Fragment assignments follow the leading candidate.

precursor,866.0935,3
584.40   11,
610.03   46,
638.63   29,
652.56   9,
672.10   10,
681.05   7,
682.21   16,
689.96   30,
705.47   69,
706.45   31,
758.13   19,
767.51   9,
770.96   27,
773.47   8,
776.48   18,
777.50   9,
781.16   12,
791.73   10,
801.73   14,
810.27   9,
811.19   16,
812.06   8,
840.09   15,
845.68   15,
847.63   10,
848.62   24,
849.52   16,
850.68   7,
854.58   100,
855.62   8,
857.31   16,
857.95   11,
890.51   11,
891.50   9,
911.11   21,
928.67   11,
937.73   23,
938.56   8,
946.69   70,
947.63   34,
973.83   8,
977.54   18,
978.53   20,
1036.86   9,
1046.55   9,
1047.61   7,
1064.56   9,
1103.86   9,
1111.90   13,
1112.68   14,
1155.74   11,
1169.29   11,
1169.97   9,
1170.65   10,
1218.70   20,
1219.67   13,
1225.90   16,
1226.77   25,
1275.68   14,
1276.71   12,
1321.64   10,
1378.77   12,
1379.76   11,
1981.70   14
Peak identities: b20^2 = 946.69, y6 = 705.47, y12^2 = 610.03, y6 M+1 = 706.45, b14^2 = 689.96, y13^2 = 638.63, b20-H2O^2 = 937.73, b19^2 = 911.11, y12 = 1218.70, b16-H2O^2 = 758.13, y7 = 776.48, y9 = 977.54, b25^2 = 1225.90, y14^2 = 682.21, y13 = 1275.68, y12 M+1 = 1219.67, b23^2 = 1111.90, b14 = 1378.77, y13 M+1 = 1276.71, b24^2 = 1169.29, y8 = 890.51, b14 M+1 = 1379.76, b13 = 1321.64, b17^2 = 810.27, y10 = 1064.56, b10 = 1046.55, y7 M+1 = 777.50, b13-H2O^2 = 652.56, b14-H2O^2 = 681.05
Interpretation: GRGEVSFIEASTSGPGSSNAPSFNIK - 99%
Mods: none | Monoisotopic mass: 2595.2565 Da | Precursor error: +0.8 ppm | Cleavages seen: 12 of 25 | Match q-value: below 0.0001 | Neutral mass: 2595.259 Da | Residues whose order the peaks leave open: G1-A10, S11-T12, P15-G16, P21-F23

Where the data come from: Taxonomy: Magallana gigas. Recorded for this sample: material: gill mitochondria; extract: phosphoprotein-enriched mitochondrial proteins. The peptides result from digestion with trypsin. Spectra were acquired by CID fragmentation. Low-resolution MS/MS; allow 0.5 m/z on fragment masses.